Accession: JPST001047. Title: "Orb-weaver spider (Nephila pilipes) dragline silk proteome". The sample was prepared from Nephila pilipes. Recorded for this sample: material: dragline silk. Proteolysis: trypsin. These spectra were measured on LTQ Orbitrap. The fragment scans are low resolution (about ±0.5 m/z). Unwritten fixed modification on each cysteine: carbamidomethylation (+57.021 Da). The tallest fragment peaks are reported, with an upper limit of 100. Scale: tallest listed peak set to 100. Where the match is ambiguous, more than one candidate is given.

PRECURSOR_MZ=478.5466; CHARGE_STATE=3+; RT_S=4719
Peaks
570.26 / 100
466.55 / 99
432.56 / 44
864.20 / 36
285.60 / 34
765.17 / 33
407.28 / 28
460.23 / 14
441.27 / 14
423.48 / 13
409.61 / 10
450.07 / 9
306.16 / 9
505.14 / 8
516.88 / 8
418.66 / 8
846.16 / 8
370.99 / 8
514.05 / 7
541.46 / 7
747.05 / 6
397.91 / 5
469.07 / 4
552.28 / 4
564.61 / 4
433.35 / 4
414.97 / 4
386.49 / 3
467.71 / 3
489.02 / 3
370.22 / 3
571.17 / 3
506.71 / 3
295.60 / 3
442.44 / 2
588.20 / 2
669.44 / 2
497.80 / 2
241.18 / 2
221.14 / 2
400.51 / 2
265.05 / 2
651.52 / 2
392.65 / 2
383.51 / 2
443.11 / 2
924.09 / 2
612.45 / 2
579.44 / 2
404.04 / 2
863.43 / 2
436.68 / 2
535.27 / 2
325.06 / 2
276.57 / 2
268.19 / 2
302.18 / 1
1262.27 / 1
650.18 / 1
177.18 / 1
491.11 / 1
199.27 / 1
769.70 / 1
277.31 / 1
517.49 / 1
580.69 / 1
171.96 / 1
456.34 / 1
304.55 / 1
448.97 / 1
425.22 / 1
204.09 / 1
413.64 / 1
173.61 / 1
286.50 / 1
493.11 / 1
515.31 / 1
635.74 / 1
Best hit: EEYIDDVYTMR - 99%
PTMs: none
Elemental formula: C62H92N14O23S
Calculated mass: 1432.6180 Da
Cleavages seen: 7 of 10
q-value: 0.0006
Protein: Major ampullate spidroin 3B variant 1 (MaSp3B1, A0A8X6QY90)
Observed mass: 1432.618 Da
Matched peaks:
- y2, 306.16
- y3, 407.28
- y4, 570.26
- y4(2+), 285.60
- y5, 669.44
- y7(2+), 450.07
- y8(2+), 506.71
- y9(2+), 588.20
- b6, 765.17
- b7, 864.20
- b7(2+), 432.56
- y4-H2O, 552.28
- y7-H2O(2+), 441.27
- y8-H2O(2+), 497.80
- b2-H2O, 241.18
- b7-H2O(2+), 423.48
- y4 iso1, 571.17